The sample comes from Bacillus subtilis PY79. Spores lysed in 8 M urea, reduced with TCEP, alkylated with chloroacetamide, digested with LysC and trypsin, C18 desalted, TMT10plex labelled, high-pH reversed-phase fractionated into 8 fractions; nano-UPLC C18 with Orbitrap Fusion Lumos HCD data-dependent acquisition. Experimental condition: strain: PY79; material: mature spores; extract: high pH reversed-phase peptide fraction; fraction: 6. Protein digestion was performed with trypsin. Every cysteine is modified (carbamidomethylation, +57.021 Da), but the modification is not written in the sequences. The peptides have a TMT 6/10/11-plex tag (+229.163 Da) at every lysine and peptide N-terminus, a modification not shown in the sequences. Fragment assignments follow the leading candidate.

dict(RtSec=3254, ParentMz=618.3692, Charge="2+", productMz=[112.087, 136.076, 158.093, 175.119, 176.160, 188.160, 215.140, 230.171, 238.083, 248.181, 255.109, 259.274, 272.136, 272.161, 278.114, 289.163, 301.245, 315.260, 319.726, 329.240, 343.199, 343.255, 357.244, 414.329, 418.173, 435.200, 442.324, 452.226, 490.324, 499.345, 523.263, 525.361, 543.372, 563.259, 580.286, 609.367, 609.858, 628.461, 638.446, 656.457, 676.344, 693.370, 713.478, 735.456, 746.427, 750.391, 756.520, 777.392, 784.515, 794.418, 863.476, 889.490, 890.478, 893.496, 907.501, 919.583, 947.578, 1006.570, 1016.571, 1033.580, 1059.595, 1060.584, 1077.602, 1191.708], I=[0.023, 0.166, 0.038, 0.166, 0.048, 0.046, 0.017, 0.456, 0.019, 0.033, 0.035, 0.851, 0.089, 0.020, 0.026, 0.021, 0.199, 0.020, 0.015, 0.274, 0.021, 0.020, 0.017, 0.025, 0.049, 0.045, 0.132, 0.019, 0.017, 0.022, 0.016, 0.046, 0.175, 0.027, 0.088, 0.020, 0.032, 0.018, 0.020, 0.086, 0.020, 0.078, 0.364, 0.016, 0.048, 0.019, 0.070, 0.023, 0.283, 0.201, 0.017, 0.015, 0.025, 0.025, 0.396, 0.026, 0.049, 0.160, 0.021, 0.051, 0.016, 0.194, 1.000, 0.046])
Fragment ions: {"Imm-R-NH3": 112.087, "Imm-Y": 136.076, "y1-NH3": 158.093, "y1": 175.119, "IT internal": 215.140, "cleaved tag": 230.171, "y2-NH3": 272.136, "TLG internal": 272.161, "YN internal": 278.114, "y2": 289.163, "a1": 301.245, "b1": 329.240, "TLGA internal": 343.199, "a2": 414.329, "y3-NH3": 435.200, "b2": 442.324, "y3": 452.226, "y4": 523.263, "b3-H2O": 525.361, "b3": 543.372, "y5-NH3": 563.259, "y5": 580.286, "precursor-H2O^2": 609.367, "precursor-NH3^2": 609.858, "a4": 628.461, "b4-H2O": 638.446, "b4": 656.457, "y6-NH3": 676.344, "y6": 693.370, "b5": 713.478, "a6": 756.520, "y7-NH3": 777.392, "b6": 784.515, "y7": 794.418, "y8-H2O": 889.490, "y8-NH3": 890.478, "y8": 907.501, "a7": 919.583, "b7": 947.578}
Sequences that fit:
1. VITLGAYNR - very high, 99%
Modifications: only the fixed ones | Formula: C53[13C]4H95N14[15N]O15 | Theoretical neutral mass: 1234.7237 Da | Error: +0.2 ppm | Share of listed intensity explained: 58% | Bonds covered: 8 of 8 | Stretches of unproven order: none